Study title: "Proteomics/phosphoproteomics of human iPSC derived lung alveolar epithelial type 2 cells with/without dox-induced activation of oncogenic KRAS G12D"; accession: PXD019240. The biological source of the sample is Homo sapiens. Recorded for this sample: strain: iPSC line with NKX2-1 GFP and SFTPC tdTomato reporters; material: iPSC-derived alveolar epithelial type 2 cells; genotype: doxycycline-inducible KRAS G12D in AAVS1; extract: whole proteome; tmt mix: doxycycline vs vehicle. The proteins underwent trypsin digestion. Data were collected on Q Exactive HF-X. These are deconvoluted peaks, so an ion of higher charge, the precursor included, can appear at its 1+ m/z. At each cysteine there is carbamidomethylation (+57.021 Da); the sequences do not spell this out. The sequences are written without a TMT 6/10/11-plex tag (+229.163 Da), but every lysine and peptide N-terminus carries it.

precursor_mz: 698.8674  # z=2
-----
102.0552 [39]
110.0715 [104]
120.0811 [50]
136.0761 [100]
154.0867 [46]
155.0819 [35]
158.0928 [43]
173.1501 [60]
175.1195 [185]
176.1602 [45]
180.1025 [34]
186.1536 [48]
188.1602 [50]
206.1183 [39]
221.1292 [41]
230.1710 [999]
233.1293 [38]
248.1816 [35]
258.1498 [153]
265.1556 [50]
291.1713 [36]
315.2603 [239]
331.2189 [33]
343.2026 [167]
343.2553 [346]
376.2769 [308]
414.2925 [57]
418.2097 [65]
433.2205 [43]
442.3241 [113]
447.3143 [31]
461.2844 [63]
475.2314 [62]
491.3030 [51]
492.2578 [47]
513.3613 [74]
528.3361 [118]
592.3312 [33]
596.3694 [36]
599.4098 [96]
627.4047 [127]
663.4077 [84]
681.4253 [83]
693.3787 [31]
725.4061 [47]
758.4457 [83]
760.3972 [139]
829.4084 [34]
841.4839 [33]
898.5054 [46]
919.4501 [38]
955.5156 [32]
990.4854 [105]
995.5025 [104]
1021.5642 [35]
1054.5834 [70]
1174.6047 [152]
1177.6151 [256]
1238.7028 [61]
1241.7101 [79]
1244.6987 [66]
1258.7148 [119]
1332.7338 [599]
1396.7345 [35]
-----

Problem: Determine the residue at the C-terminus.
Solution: Arginine, R.

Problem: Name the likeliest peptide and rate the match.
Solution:
* LANVMM[Oxidation]GPYR: good, 95%

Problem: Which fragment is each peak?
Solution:
* 230.17 = tag ion
* 343.26 = b1
* 315.26 = a1
* 175.12 = y1
* 627.40 = b4
* 528.34 = b3
* 990.49 = y9-CH4SO
* 136.08 = imm(Y)
* 599.41 = a4
* 758.45 = b5
* 418.21 = y3-NH3
* 475.23 = y4-NH3
* 414.29 = b2
* 492.26 = y4
* 898.51 = b7-CH4SO
* 158.09 = y1-NH3
* 919.45 = y8-CH4SO
* 1396.73 = precursor
* 841.48 = b6-CH4SO

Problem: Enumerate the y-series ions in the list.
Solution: y1 and y4.